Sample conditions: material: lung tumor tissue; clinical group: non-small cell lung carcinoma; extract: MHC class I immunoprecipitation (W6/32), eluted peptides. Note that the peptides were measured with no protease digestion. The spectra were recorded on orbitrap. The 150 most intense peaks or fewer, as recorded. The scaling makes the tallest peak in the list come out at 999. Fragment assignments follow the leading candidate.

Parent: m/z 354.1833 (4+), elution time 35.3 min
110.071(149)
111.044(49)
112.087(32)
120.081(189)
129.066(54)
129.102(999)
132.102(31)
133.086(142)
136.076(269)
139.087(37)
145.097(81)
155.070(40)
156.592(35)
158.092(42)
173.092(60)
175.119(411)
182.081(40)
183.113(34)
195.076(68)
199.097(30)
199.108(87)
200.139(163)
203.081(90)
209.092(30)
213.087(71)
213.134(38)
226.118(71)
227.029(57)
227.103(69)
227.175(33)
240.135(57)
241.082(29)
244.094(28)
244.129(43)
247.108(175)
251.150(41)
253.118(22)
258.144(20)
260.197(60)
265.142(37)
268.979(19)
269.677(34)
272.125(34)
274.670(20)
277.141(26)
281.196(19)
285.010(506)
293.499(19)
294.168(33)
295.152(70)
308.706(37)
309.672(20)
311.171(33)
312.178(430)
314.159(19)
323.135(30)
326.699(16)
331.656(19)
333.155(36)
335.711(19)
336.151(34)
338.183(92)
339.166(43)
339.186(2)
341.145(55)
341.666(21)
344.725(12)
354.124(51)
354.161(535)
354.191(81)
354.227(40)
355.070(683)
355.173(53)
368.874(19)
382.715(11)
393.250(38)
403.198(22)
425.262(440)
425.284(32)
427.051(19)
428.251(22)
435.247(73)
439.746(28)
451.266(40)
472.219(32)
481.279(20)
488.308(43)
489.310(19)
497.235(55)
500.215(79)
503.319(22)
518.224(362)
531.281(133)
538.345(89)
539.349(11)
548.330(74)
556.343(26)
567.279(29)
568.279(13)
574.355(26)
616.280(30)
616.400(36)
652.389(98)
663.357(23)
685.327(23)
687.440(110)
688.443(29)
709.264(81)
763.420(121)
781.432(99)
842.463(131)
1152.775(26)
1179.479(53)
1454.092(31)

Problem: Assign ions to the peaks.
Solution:
mz,ion
110.071,imm. H
112.087,imm. R-NH3
136.076,imm. Y
156.592,y2++
158.092,y1-NH3+
175.119,y1+
213.134,y3++
269.677,y4++
293.499,y7+++
294.168,y2-H2O+
295.152,y2-NH3+
312.178,y2+
323.135,int(PEN-H2O)
326.699,y5++
341.145,int(PEN)
403.198,b3-H2O+
425.262,y3+
439.746,y7++
518.224,b4-H2O+
538.345,y4+
539.349,y4+ 13C
652.389,y5+
763.420,y6-H2O+
781.432,y6+

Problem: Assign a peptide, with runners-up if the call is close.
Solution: EYKDPENILHR [almost certain]